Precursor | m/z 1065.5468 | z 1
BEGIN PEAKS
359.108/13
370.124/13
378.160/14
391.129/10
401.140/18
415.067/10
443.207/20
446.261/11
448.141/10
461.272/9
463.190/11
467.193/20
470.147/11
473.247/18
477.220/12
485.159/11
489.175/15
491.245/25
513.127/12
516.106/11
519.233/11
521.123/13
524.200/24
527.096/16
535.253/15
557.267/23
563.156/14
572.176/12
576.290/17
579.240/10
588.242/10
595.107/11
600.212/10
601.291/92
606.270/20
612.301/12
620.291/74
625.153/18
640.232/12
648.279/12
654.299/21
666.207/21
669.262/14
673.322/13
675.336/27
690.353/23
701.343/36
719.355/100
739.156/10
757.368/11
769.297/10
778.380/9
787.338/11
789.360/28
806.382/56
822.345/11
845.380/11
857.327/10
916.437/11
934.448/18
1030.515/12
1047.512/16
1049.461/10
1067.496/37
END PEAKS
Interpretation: TEFLEVSQL (65%); TEFLDISQL (35%)
Observed mass: 1064.540 Da
Interpreted peaks, taking the likeliest candidate: 446.261 y4, 378.160 b3 +TEF, 491.245 b4 +L, 620.291 b5 +E, 719.355 b6 +V, 806.382 b7 +S, 934.448 b8 +Q, 473.247 b4-H2O, 701.343 b6-H2O, 916.437 b8-H2O, 1047.512 precursor-H2O, 519.233 EFLE internal

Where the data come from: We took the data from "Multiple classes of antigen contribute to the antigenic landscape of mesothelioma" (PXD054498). Sample origin: Homo sapiens. Experimental condition: material: pleural effusion cells; clinical group: epithelioid malignant pleural mesothelioma; extract: HLA class I peptides (W6/32 immunoprecipitation). No enzymatic digestion preceded the measurement of these peptides. Note that the instrument was Bruker Daltonics timsTOF series.